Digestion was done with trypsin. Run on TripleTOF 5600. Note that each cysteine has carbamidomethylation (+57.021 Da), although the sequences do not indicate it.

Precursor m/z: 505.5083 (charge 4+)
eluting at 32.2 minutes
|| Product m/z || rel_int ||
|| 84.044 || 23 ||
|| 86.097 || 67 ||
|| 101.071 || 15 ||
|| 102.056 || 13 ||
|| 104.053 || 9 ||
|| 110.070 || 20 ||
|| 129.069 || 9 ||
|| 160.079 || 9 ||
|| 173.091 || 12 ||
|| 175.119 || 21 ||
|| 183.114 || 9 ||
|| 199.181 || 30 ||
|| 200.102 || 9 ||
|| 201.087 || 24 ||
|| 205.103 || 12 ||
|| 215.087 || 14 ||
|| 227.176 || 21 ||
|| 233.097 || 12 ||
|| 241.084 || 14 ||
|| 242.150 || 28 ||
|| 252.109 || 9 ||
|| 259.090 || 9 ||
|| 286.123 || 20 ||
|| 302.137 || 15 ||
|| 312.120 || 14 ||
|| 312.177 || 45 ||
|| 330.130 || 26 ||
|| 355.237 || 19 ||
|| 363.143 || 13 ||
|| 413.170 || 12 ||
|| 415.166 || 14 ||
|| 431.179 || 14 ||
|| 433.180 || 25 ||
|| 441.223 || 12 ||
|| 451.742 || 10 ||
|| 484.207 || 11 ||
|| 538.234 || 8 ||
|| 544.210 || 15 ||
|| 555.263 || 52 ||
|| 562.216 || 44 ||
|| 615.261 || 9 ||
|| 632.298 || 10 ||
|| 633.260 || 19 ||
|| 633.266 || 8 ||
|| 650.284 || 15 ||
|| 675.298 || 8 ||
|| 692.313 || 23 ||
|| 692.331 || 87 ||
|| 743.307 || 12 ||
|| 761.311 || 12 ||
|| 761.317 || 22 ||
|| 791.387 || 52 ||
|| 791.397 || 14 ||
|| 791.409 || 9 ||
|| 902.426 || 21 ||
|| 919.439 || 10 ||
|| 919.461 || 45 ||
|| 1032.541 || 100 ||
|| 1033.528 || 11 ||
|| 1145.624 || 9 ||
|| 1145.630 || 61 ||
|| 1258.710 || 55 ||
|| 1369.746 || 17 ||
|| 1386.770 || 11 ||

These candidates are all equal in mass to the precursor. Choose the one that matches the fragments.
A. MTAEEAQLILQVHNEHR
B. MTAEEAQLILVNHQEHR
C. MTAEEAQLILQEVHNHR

Option A, MTAEEAQLILQVHNEHR. Matched b and y ions by option: 16 for A, 13 for B and 13 for C.

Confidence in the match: almost certain
Ion assignments: E-H2O immonium (84.044) | L/I immonium (86.097) | Q immonium (101.071) | E immonium (102.056) | M immonium (104.053) | H immonium (110.070) | y_1 (175.119) | internal LI-CO (199.181) | internal AQ (200.102) | internal AE (201.087) | a_2 (205.103) | b_2-H2O (215.087) | internal LI (227.176) | b_2 (233.097) | internal QL (242.150) | internal HN (252.109) | b_3-H2O (286.123) | internal TAE (302.137) | internal AEE-H2O (312.120) | y_2 (312.177) | internal AEE (330.130) | internal QLI (355.237) | b_4-H2O (415.166) | internal TAEE (431.179) | b_4 (433.180) | y_3 (441.223) | y_4-NH3 (538.234) | b_5-H2O (544.210) | y_4 (555.263) | b_5 (562.216) | b_6 (633.260) | y_5-NH3 (675.298) | y_5 (692.331) | b_7-H2O (743.307) | b_7 (761.311) | y_6 (791.387) | y_7-NH3 (902.426) | y_7 (919.439) | y_8 (1032.541) | y_9 (1145.624) | y_10 (1258.710) | y_11-NH3 (1369.746) | y_11 (1386.770)